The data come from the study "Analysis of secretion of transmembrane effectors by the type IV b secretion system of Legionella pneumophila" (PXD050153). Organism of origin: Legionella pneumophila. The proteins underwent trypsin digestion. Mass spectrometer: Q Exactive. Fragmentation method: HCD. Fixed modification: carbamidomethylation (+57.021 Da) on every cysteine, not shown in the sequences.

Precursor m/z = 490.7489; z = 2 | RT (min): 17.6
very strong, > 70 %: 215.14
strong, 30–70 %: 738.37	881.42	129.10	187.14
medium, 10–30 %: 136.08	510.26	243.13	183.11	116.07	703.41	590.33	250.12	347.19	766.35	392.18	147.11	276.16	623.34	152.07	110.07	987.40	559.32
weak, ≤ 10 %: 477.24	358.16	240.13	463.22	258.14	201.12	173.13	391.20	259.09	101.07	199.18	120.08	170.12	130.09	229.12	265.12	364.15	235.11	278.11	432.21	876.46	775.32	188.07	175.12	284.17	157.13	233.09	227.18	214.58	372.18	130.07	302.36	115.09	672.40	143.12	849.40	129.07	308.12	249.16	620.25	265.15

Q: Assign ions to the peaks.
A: 129.10 = y1-H2O; 130.09 = y1-NH3; 136.08 = imm(Y); 147.11 = y1; 201.12 = int. DI-CO; 215.14 = a2; 229.12 = int. DI; 235.11 = int. YA; 243.13 = b2; 258.14 = y2-H2O; 259.09 = int. E[Methyl]D; 276.16 = y2; 347.19 = y3; 358.16 = b3; 364.15 = int. YAE; 372.18 = int. E[Methyl]DI; 392.18 = int. DIY; 432.21 = y7-H2O++; 463.22 = int. DIYA; 510.26 = y4; 623.34 = y5; 738.37 = y6; 881.42 = y7

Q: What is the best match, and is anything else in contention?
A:
1. VE[Methyl]DIYAEK [fairly confident, 90%]

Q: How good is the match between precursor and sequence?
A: The calculated m/z equals 490.7504; accordingly, the error equals -3.0 ppm.

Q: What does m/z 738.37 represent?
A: Identity of m/z 738.37: y6 - the last 6 residues (DIYAEK), charge 1+.

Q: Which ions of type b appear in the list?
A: b2 and b3.

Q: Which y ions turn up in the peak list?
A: y1, y2, y3, y4, y5, y6 and y7.